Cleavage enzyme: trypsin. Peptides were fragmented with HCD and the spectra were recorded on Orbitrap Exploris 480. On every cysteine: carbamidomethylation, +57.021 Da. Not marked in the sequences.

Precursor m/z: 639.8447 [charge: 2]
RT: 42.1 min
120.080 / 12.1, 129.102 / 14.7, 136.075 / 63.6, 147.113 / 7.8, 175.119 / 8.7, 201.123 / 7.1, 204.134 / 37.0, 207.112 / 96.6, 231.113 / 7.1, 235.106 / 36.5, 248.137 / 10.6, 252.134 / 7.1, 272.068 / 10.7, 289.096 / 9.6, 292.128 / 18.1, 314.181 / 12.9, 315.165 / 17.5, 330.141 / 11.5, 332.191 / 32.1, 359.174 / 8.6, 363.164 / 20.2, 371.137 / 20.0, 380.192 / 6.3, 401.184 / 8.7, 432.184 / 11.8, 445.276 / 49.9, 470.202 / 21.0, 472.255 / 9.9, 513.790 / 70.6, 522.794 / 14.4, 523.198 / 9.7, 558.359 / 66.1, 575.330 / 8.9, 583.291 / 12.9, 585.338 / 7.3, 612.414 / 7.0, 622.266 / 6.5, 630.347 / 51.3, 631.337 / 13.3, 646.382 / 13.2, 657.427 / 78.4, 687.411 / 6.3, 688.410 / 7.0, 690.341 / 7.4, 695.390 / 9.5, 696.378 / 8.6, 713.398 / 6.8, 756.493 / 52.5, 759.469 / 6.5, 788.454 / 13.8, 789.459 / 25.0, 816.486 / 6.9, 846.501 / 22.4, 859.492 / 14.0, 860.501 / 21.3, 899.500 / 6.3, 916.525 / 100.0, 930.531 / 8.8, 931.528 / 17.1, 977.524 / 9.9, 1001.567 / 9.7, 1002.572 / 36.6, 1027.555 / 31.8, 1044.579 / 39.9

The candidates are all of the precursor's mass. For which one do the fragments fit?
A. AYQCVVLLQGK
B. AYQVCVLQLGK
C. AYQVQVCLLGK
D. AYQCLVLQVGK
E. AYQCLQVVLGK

The answer is AYQCVVLLQGK, option A.

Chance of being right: 99%
Peak annotations:
| m/z | ion |
|---|---|
| 129.102 | y1-H2O+ |
| 136.075 | Y immonium |
| 147.113 | y1+ |
| 204.134 | y2+ |
| 207.112 | a2+ |
| 235.106 | b2+ |
| 289.096 | int QC |
| 292.128 | int YQ |
| 314.181 | y3-H2O+ |
| 315.165 | y3-NH3+ |
| 332.191 | y3+ |
| 359.174 | int CVV |
| 363.164 | b3+ |
| 445.276 | y4+ |
| 472.255 | int CVVL |
| 522.794 | y9++ |
| 523.198 | b4+ |
| 558.359 | y5+ |
| 622.266 | b5+ |
| 631.337 | precursor-NH3++ |
| 657.427 | y6+ |
| 756.493 | y7+ |
| 899.500 | y8-NH3+ |
| 916.525 | y8+ |
| 1027.555 | y9-NH3+ |
| 1044.579 | y9+ |
Probably mixed in: QFAAATIQTIGR, charge 2, m/z 638.85; its peaks: y1+ 175.119, y6+ 687.411, y7+ 788.454, y8+ 859.492, y9+ 930.531, y10+ 1001.567